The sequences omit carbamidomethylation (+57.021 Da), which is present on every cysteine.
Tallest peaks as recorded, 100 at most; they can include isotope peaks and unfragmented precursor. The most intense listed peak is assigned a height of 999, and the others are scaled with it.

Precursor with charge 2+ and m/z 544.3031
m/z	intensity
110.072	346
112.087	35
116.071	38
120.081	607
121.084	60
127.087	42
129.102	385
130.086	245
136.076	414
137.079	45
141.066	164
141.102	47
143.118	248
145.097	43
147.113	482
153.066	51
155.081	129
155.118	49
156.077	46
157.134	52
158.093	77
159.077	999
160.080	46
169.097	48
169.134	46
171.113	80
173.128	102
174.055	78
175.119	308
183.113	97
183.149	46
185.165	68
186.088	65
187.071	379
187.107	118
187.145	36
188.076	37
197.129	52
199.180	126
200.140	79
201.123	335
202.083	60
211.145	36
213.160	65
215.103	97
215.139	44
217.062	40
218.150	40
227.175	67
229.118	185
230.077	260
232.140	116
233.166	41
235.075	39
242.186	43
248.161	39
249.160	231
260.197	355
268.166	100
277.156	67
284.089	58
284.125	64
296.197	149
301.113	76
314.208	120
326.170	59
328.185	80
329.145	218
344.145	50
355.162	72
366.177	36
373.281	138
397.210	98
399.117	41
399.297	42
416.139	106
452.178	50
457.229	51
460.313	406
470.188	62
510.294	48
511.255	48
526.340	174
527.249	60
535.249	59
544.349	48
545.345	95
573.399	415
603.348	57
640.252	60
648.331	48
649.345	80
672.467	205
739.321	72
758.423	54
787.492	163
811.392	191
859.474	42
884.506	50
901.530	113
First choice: DANDVISLLK
Chance of being right: 99%
Calculated monoisotopic mass: 1086.5921 Da; Mass error: -0.4 ppm; Matched intensity: 42%; Bonds covered: 8 of 9; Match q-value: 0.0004; Residues whose order the peaks leave open: D1-A2
Peak annotations: 147.113 y1, 260.197 y2, 373.281 y3, 460.313 y4, 573.399 y5, 672.467 y6, 787.492 y7, 901.530 y8, 187.071 b2, 301.113 b3, 416.139 b4, 129.102 y1-H2O, 130.086 y1-NH3, 242.186 y2-H2O, 884.506 y8-NH3, 284.089 b3-NH3, 399.117 b4-NH3, 159.077 a2, 296.197 int ISL-H2O, 314.208 int ISL, 328.185 int DVI, 329.145 int NDV, 160.080 a2 isotope, 188.076 b2 isotope

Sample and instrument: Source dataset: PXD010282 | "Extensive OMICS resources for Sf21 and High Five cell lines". The study covers Spodoptera frugiperda and Trichoplusia ni. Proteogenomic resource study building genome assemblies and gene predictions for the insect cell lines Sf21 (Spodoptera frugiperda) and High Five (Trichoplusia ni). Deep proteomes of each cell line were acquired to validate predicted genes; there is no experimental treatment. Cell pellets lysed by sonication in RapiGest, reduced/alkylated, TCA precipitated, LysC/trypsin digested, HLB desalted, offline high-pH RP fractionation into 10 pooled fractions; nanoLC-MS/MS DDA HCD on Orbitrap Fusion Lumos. Sample conditions: strain: Sf21; material: cells; extract: tryptic peptides, high pH reversed-phase prefractionated; method: MaxQuant Andromeda peak list, HCD FTMS. Proteins were cut into peptides with trypsin. Fragment m/z values are singly charged equivalents where a charge could be assigned, and as recorded otherwise.